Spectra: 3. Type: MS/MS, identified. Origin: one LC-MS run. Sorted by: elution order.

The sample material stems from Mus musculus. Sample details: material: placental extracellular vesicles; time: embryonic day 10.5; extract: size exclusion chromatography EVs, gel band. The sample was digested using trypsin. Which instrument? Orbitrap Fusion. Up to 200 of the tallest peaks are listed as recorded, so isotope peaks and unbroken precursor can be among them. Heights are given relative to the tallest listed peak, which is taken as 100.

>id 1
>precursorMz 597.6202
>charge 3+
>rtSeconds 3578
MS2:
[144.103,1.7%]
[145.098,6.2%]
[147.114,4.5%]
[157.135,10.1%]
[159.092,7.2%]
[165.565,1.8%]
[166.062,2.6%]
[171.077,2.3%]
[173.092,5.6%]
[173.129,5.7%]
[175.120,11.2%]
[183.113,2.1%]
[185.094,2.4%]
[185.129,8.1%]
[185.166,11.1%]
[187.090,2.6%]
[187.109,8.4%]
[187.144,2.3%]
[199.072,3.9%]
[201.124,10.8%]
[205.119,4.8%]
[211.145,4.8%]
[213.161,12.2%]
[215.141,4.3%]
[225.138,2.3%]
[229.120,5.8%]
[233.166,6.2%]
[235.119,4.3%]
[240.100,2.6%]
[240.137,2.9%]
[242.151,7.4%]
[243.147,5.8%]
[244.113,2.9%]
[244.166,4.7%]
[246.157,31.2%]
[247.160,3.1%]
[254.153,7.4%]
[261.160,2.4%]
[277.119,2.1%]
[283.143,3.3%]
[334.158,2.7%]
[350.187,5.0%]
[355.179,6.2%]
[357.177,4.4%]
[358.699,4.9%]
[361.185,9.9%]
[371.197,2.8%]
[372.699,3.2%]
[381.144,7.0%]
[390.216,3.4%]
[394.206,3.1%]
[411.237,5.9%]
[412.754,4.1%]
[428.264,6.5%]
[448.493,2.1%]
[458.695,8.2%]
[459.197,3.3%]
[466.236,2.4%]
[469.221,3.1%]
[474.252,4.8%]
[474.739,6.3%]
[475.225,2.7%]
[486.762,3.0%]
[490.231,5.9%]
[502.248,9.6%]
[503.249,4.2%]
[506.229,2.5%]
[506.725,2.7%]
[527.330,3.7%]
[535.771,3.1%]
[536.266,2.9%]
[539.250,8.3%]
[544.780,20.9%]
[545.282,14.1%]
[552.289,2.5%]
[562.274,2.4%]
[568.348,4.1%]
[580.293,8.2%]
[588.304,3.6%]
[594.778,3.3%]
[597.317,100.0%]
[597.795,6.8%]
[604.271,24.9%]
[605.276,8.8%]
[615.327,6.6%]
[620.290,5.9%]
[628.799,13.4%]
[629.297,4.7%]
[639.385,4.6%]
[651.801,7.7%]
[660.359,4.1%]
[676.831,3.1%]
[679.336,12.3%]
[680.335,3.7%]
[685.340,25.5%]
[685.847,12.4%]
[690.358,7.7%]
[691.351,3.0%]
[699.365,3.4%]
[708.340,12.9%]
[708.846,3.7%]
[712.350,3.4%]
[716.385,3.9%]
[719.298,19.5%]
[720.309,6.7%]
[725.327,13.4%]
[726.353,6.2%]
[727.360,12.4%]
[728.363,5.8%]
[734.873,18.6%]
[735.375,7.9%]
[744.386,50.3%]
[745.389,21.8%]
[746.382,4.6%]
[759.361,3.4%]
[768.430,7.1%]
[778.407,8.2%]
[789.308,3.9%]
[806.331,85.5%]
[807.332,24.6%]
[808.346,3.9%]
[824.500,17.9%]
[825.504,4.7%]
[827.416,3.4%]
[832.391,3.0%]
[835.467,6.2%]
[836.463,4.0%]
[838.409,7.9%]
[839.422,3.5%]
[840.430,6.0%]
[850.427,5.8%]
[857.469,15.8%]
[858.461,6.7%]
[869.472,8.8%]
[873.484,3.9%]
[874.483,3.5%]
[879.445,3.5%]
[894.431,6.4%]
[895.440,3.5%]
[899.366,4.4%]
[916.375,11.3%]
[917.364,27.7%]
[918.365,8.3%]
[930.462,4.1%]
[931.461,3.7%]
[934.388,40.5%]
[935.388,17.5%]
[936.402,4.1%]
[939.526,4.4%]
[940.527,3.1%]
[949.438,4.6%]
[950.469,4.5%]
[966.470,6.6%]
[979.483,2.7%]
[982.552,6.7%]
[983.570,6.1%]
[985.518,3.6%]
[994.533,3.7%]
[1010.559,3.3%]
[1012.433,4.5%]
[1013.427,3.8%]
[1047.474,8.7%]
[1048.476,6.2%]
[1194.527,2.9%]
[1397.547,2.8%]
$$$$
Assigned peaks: 175.120 = y(1) +R, 246.157 = y(2) +A, 361.185 = y(3) +D, 490.231 = y(4) +E, 604.271 = y(5) +N, 719.298 = y(6) +D, 806.331 = y(7) +S, 934.388 = y(8) +Q, 1047.474 = y(9) +L, 243.147 = b(2) +KN, 411.237 = b(4) +PA, 744.386 = b(6) +WF, 372.699 = b(6)²⁺, 857.469 = b(7) +L, 789.308 = y(7)-NH3, 916.375 = y(8)-H2O, 917.364 = y(8)-NH3, 458.695 = y(8)-H2O²⁺, 225.138 = b(2)-H2O, 394.206 = b(4)-NH3, 580.293 = b(5)-NH3, 727.360 = b(6)-NH3, 716.385 = a(6), 233.166 = int FL-CO, 242.151 = int LQ, 261.160 = int FL, 283.143 = int NPA, 334.158 = int WF, 355.179 = int PAW, 469.221 = int NPAW, 502.248 = int PAWF, 615.327 = int PAWFL, 159.092 = Imm-W, 247.160 = y(2) isotope, 459.197 = y(8)-H2O²⁺ isotope, 503.249 = int PAWF isotope, 605.276 = y(5) isotope, 720.309 = y(6) isotope, 728.363 = b(6)-NH3 isotope, 745.389 = b(6) isotope, 746.382 = b(6) 2nd isotope, 807.332 = y(7) isotope, 808.346 = y(7) 2nd isotope, 858.461 = b(7) isotope, 918.365 = y(8)-NH3 isotope, 935.388 = y(8) isotope, 936.402 = y(8) 2nd isotope, 1048.476 = y(9) isotope
Match: KNPAWFLQSDNEDAR
P(correct): 0.99
Molecular formula: C78H115N23O26
Calculated monoisotopic mass: 1789.8384 Da
Backbone bonds with an ion: 11 of 14
Stretches of unproven order: K1-N2, P3-A4, W5-F6
Looks chimeric with: ALADPTVALPAR [z=2] - 185.129 = b(2), 371.197 = b(4), 527.330 = y(5), 824.500 = y(8), 939.526 = y(9), 1010.559 = y(10)

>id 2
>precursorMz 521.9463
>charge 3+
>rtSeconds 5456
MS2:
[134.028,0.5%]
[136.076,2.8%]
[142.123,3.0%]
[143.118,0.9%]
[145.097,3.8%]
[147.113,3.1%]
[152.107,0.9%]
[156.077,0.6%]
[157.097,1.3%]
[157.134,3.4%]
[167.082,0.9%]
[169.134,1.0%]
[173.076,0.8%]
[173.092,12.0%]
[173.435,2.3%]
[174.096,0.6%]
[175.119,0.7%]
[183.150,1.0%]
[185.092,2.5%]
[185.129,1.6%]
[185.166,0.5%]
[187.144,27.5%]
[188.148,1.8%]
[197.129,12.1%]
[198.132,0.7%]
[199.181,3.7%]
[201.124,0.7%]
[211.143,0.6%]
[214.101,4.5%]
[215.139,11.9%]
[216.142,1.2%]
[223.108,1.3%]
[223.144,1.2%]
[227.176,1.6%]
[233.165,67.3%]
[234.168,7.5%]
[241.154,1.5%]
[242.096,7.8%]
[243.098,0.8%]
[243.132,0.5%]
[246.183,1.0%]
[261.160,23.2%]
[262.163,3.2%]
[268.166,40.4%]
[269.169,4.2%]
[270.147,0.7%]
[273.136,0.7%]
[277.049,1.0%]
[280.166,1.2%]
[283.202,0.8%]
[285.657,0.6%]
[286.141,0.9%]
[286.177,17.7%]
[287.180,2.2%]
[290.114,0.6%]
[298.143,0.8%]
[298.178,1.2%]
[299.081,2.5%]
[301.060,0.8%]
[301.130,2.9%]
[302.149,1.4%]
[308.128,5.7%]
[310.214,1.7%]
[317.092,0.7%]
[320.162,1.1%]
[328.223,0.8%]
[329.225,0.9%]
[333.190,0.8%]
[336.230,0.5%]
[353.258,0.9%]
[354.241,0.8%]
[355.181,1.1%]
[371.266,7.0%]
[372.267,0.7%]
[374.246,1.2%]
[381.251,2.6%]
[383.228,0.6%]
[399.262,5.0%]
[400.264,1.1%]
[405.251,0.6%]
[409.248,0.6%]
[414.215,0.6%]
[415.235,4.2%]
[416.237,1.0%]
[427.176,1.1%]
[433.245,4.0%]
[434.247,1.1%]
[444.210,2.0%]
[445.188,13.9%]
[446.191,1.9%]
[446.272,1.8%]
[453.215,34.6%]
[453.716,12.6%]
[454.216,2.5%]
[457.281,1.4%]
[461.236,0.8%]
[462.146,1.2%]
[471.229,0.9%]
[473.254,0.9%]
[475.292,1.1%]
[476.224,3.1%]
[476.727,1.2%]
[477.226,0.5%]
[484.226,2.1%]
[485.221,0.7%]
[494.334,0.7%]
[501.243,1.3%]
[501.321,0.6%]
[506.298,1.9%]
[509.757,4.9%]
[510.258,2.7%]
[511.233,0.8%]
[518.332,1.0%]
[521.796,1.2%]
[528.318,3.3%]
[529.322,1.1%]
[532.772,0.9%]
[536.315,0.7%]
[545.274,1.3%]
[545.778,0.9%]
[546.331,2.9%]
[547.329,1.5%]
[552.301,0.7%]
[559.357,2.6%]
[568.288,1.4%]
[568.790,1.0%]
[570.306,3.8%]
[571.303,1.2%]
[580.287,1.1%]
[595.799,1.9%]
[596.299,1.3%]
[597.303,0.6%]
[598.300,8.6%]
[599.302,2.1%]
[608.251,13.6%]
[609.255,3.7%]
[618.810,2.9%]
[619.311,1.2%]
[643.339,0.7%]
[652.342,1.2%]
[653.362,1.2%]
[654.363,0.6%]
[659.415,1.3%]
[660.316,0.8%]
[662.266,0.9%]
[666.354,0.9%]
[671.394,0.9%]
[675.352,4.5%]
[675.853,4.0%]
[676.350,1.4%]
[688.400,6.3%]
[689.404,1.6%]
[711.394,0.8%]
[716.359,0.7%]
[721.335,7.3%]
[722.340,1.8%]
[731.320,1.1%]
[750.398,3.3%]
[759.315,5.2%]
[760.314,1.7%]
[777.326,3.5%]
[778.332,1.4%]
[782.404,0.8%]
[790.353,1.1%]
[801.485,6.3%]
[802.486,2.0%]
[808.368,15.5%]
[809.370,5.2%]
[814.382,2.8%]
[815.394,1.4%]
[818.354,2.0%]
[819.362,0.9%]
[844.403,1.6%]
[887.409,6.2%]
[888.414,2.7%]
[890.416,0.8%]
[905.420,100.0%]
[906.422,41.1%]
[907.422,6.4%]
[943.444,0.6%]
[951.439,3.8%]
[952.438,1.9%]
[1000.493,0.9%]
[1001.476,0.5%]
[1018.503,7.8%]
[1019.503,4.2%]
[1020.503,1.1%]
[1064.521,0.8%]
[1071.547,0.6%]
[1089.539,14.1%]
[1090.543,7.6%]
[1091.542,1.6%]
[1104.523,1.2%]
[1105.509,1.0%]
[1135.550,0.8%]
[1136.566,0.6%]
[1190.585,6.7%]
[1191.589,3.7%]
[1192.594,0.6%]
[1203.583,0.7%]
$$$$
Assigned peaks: 147.113 = y(1) +K, 308.128 = y(2) +C[+58.0055], 445.188 = y(3) +H, 608.251 = y(4) +Y, 721.335 = y(5) +I, 808.368 = y(6) +S, 905.420 = y(7) +P, 453.215 = y(7)²⁺, 1018.503 = y(8) +L, 509.757 = y(8)²⁺, 1089.539 = y(9) +A, 545.274 = y(9)²⁺, 1190.585 = y(10) +T, 595.799 = y(10)²⁺, 652.342 = y(11)²⁺ +I, 261.160 = b(2) +FI, 374.246 = b(3) +I, 475.292 = b(4) +T, 546.331 = b(5) +A, 659.415 = b(6) +L, 290.114 = y(2)-H2O, 427.176 = y(3)-H2O, 790.353 = y(6)-H2O, 887.409 = y(7)-H2O, 444.210 = y(7)-H2O²⁺, 1000.493 = y(8)-H2O, 1001.476 = y(8)-NH3, 501.243 = y(8)-NH3²⁺, 643.339 = y(11)-H2O²⁺, 457.281 = b(4)-H2O, 528.318 = b(5)-H2O, 233.165 = a(2), 518.332 = a(5), 145.097 = int TA-CO, 157.097 = int PS-CO, 157.134 = int AL-CO, 167.082 = int PS-H2O, 173.092 = int TA, 183.150 = int LP-CO, 185.092 = int PS, 185.129 = int AL, 187.144 = int IT-CO, 197.129 = int IT-H2O, 199.181 = int II-CO, 201.124 = int SI, 211.143 = int LP, 215.139 = int IT, 227.176 = int II, 268.166 = int ITA-H2O, 273.136 = int YH-CO, 280.166 = int LPS-H2O, 286.177 = int ITA, 298.178 = int LPS, 299.081 = int HC[+58.0055], 301.130 = int YH, 310.214 = int IIT-H2O, 328.223 = int IIT, 383.228 = int TALP, 399.262 = int IITA, 414.215 = int IYH, 461.236 = int PSIY, 462.146 = int YHC[+58.0055], 598.300 = int PSIYH, 759.315 = int PSIYHC[+58.0055], 136.076 = Imm-Y, 174.096 = int TA isotope, 188.148 = int IT-CO isotope, 198.132 = int IT-H2O isotope, 216.142 = int IT isotope, 234.168 = a(2) isotope, 262.163 = b(2) isotope, 269.169 = int ITA-H2O isotope, 287.180 = int ITA isotope, 400.264 = int IITA isotope, 446.191 = y(3) isotope, 453.716 = y(7)²⁺ isotope, 454.216 = y(7)²⁺ 2nd isotope, 510.258 = y(8)²⁺ isotope, 529.322 = b(5)-H2O isotope, 545.778 = y(9)²⁺ isotope, 547.329 = b(5) isotope, 596.299 = y(10)²⁺ isotope, 599.302 = int PSIYH isotope, 609.255 = y(4) isotope, 722.340 = y(5) isotope, 760.314 = int PSIYHC[+58.0055] isotope, 809.370 = y(6) isotope, 888.414 = y(7)-H2O isotope, 906.422 = y(7) isotope, 907.422 = y(7) 2nd isotope, 1019.503 = y(8) isotope, 1020.503 = y(8) 2nd isotope, 1090.543 = y(9) isotope, 1091.542 = y(9) 2nd isotope, 1191.589 = y(10) isotope, 1192.594 = y(10) 2nd isotope
Match: FIITALPSIYHC[+58.0055]K
P(correct): 0.90

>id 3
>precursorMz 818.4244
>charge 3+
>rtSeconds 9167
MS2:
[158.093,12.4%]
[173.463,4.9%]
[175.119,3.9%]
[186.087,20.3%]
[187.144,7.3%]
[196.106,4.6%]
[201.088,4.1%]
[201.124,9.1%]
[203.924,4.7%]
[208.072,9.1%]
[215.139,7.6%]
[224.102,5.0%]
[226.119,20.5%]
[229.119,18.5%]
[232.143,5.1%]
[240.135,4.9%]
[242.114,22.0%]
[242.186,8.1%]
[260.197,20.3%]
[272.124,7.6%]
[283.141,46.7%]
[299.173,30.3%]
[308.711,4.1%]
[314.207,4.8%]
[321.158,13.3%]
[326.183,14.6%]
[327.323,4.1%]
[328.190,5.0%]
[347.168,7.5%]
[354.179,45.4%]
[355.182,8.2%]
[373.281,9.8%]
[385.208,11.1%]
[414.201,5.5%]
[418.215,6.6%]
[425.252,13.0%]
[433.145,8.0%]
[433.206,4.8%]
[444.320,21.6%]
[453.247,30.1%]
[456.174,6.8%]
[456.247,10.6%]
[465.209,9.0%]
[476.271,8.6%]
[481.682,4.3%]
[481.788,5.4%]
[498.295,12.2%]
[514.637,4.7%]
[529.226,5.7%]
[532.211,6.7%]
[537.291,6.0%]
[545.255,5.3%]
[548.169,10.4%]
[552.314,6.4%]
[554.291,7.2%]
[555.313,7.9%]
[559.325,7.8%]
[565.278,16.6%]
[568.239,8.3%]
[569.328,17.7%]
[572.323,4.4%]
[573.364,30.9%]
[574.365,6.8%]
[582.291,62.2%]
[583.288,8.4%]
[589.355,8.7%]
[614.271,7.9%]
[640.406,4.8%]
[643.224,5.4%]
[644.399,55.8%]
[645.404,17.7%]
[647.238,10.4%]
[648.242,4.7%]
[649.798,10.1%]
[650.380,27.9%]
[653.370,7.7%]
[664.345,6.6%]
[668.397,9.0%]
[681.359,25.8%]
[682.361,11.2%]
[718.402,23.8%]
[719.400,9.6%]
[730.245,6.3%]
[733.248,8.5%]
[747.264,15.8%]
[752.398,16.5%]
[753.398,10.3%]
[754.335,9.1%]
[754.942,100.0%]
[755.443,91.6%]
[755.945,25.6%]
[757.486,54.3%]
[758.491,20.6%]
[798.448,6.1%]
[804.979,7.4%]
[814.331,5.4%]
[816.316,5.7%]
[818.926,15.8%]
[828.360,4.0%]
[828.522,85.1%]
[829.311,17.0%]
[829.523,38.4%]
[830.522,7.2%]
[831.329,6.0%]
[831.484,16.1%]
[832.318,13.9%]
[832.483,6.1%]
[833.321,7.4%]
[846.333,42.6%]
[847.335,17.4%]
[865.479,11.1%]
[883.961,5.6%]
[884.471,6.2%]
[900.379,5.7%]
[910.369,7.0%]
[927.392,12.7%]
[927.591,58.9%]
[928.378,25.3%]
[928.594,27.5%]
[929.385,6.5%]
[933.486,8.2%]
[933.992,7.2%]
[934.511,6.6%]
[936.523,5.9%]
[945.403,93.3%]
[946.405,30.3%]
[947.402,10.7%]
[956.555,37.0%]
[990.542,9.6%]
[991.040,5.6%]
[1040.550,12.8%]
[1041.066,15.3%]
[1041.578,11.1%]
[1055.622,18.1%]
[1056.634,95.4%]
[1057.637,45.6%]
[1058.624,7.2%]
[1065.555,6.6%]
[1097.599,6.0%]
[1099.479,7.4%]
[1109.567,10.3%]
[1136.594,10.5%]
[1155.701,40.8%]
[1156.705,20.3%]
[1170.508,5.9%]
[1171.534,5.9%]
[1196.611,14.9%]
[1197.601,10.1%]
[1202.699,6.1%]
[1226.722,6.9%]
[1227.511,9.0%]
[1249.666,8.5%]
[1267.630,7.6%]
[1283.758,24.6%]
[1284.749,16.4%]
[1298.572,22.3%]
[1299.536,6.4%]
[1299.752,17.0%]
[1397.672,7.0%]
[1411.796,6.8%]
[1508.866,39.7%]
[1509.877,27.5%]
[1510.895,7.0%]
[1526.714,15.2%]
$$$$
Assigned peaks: 260.197 = y(2) +IK, 373.281 = y(3) +L, 187.144 = y(3)²⁺, 444.320 = y(4) +A, 573.364 = y(5) +E, 644.399 = y(6) +A, 757.486 = y(7) +L, 828.522 = y(8) +A, 927.591 = y(9) +V, 1056.634 = y(10) +E, 1155.701 = y(11) +V, 1226.722 = y(12) +A, 1283.758 = y(13) +G, 1508.866 = y(16) +PGA, 754.942 = y(16)²⁺, 934.511 = y(19)²⁺ +C[+58.0055]VV, 186.087 = b(2) +NA, 299.173 = b(3) +I, 414.201 = b(4) +D, 529.226 = b(5) +D, 747.264 = b(7) +GC[+58.0055], 846.333 = b(8) +V, 945.403 = b(9) +V, 1099.479 = b(11) +PG, 1170.508 = b(12) +A, 1298.572 = b(14) +GA, 242.186 = y(2)-H2O, 568.239 = b(6)-H2O, 730.245 = b(7)-NH3, 829.311 = b(8)-NH3, 927.392 = b(9)-H2O, 928.378 = b(9)-NH3, 158.093 = a(2), 201.088 = int AE, 201.124 = int ID-CO, 226.119 = int PGA, 229.119 = int ID, 272.124 = int AEA, 283.141 = int PGAG, 328.190 = int VEV, 354.179 = int PGAGA, 385.208 = int ALAE, 433.145 = int DGC[+58.0055]V, 453.247 = int PGAGAV, 355.182 = int PGAGA isotope, 574.365 = y(5) isotope, 645.404 = y(6) isotope, 755.443 = y(16)²⁺ isotope, 755.945 = y(16)²⁺ 2nd isotope, 758.491 = y(7) isotope, 829.523 = y(8) isotope, 830.522 = y(8) 2nd isotope, 847.335 = b(8) isotope, 928.594 = y(9) isotope, 929.385 = b(9)-NH3 isotope, 946.405 = b(9) isotope, 947.402 = b(9) 2nd isotope, 1057.637 = y(10) isotope, 1058.624 = y(10) 2nd isotope, 1156.705 = y(11) isotope, 1284.749 = y(13) isotope, 1509.877 = y(16) isotope, 1510.895 = y(16) 2nd isotope
Match: NAIDDGC[+58.0055]VVPGAGAVEVALAEALIK
P(correct): 0.90
Looks chimeric with: GTTITLVLKEEASDYLELDTIK [z=3] - 476.271 = y(4), 589.355 = y(5), 718.402 = y(6), 831.484 = y(7), 1109.567 = y(9), 1196.611 = y(10), 1267.630 = y(11)